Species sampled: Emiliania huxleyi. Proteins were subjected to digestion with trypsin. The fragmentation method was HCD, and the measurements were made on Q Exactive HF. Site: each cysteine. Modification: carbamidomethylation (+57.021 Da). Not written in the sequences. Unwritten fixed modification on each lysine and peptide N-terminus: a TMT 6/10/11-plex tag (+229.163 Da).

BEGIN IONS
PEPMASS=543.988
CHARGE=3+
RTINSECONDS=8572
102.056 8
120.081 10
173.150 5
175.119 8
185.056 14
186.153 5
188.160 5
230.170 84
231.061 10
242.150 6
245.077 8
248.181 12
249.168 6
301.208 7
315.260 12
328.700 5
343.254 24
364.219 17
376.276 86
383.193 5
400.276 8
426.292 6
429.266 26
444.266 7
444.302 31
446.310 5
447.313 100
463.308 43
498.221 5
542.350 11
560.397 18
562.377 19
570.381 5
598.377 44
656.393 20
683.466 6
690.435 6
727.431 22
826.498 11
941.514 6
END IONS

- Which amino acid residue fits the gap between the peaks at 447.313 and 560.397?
  The residue matching the gap of 113.084 is leucine or isoleucine (L/I), residue mass 113.084.

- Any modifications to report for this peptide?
  None to report.

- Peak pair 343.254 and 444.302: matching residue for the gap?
  Measured gap 101.048 versus residue mass 101.048: a match to threonine (T).

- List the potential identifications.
  #1 ITPGIDDEIAK, probability 0.99

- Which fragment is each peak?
  Imm-E at 102.056, cleaved tag at 230.170, internal DD at 231.061, internal DE at 245.077, a1 at 315.260, b1 at 343.254, y1 at 376.276, internal PGID at 383.193, b2-H2O at 426.292, b2 at 444.302, y2 at 447.313, internal PGIDD at 498.221, y3 at 560.397, a4 at 570.381, b4 at 598.377, b7 at 941.514
Another precursor seems to contribute: AQINAVIQVSK (3+), giving b2 at 429.266, y2 at 463.308, b3 at 542.350, y3 at 562.377, b4 at 656.393, y4 at 690.435, b5 at 727.431, b6 at 826.498